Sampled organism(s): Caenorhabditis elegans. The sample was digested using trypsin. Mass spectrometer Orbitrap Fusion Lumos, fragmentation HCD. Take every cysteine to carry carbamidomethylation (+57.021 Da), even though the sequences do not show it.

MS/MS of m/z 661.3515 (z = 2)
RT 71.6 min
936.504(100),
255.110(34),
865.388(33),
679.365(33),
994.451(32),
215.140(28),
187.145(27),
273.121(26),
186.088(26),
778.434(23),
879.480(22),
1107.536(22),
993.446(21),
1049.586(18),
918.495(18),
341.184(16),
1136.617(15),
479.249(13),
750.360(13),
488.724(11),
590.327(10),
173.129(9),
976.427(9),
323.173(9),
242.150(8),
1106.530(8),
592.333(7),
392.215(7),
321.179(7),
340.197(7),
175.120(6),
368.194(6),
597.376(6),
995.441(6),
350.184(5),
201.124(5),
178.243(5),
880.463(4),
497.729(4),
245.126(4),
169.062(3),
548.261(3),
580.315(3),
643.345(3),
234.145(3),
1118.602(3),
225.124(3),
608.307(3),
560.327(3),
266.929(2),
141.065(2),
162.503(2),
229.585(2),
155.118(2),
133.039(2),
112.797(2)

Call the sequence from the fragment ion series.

The 2+ precursor ion, m/z 661.3515, has neutral mass 1320.688 Da.

y series, C-terminal end first, starting from the mass of water plus a proton (19.018):
y2 234.145: +215.127 = tentatively K + S, order unknown
y3 321.179: +87.034 = S
y4 392.215: +71.036 = A
y5 479.249: +87.034 = S
y6 592.333: +113.084 = L/I
y7 679.365: +87.032 = S
y8 778.434: +99.069 = V
y9 879.480: +101.046 = T
y10 936.504: +57.024 = G
y11 1049.586: +113.082 = L/I
y12 1136.617: +87.031 = S
From the last y ion to the whole peptide (MH+): 185.08 = tentatively A + N, or G + Q, order unknown

b series, read from the N-terminus, beginning at a proton (1.007):
b2 186.088: +185.081 = tentatively A + N, or G + Q, order unknown
b3 273.121: +87.033 = S
b(n) 643.345: +370.224 = a stretch that the mass alone does not identify

The steps fix <gap 185.081>SLGTVSLSAS<gap 215.127>, where a mass stands for residues that they leave open. L = Leu or Ile.

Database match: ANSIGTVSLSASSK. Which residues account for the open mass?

185.081: AN, 185.080 by calculation
215.127: SK, 215.127 by calculation
Total: 1320.689 Da calculated, 1320.688 Da from the precursor.

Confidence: firm
Peak assignments: b2-NH3 at 169.062; int(SI-CO) at 173.129; b2 at 186.088; int(SI) at 201.124; y2 at 234.145; a3 at 245.126; b3-H2O at 255.110; b3 at 273.121; y3 at 321.179; b4-H2O at 368.194; y4 at 392.215; y5 at 479.249; y6 at 592.333; b7 at 643.345; y7 at 679.365; y8 at 778.434; y9 at 879.480; y10-H2O at 918.495; y10 at 936.504; y11 at 1049.586; y12-H2O at 1118.602; y12 at 1136.617